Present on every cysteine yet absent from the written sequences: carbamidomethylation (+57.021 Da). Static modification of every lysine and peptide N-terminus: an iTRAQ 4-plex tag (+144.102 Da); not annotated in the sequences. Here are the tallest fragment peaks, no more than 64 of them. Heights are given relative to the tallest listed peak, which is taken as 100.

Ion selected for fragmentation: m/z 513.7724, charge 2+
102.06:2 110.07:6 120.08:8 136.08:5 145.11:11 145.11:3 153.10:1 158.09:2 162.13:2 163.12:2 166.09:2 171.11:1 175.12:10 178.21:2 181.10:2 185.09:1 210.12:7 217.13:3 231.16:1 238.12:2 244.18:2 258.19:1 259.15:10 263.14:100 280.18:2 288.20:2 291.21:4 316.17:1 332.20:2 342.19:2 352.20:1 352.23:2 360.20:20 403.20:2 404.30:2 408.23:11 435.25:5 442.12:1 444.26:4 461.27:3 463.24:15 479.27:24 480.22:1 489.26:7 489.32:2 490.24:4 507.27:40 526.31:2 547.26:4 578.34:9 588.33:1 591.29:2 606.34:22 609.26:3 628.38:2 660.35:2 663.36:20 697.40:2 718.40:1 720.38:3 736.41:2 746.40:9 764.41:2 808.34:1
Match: NTFVGTPF, probability 0.99
Chemical formula: C46[13C]3H71N10[15N]O13 | Precursor mass error: -0.1 ppm | Intensity explained: 69% | Bonds covered: 7 of 7
Assignments: 166.09 is y1+; 263.14 is y2+; 259.15 is b1+; 360.20 is b2+; 507.27 is b3+; 606.34 is b4+; 663.36 is b5+; 764.41 is b6+; 403.20 is y4-H2O+; 342.19 is b2-H2O+; 489.26 is b3-H2O+; 490.24 is b3-NH3+; 588.33 is b4-H2O+; 746.40 is b6-H2O+; 231.16 is a1+; 332.20 is a2+; 479.27 is a3+; 578.34 is a4+; 736.41 is a6+; 120.08 is imm(F); 145.11 is cleaved tag

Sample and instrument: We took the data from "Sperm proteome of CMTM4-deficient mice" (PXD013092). Sample organism: Mus musculus. Experimental condition: material: sperm; itraq mix: Cmtm4 knockout and wild type. Digestion was done with trypsin. The mass spectrometer used for acquisition was Q Exactive.